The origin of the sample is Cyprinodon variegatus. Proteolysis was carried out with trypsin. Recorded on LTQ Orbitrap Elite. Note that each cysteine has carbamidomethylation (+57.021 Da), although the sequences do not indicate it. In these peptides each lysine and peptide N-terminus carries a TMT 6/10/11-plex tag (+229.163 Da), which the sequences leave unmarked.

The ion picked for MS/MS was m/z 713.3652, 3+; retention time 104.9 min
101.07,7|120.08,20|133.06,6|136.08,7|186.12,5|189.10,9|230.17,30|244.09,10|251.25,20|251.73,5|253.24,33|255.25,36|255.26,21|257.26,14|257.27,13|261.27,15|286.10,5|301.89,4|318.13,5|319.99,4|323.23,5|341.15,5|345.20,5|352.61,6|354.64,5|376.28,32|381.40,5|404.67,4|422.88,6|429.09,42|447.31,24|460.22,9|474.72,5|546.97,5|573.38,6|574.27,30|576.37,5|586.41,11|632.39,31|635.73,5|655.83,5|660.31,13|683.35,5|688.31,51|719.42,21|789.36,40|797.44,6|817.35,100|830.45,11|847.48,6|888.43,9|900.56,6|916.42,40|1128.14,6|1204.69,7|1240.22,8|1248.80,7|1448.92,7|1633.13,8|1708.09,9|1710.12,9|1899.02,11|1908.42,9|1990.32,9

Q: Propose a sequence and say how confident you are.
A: DDNNEVLFDQSGQAK (near certain)

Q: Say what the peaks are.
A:
817.35  b5
688.31  b4
789.36  a5
916.42  b6
376.28  y1
632.39  y4
230.17  tag ion
574.27  b3
447.31  y2
719.42  y5
120.08  F immonium
660.31  a4
830.45  y6-17
244.09  internal NE
888.43  a6
460.22  b2
101.07  Q immonium
847.48  y6
345.20  b1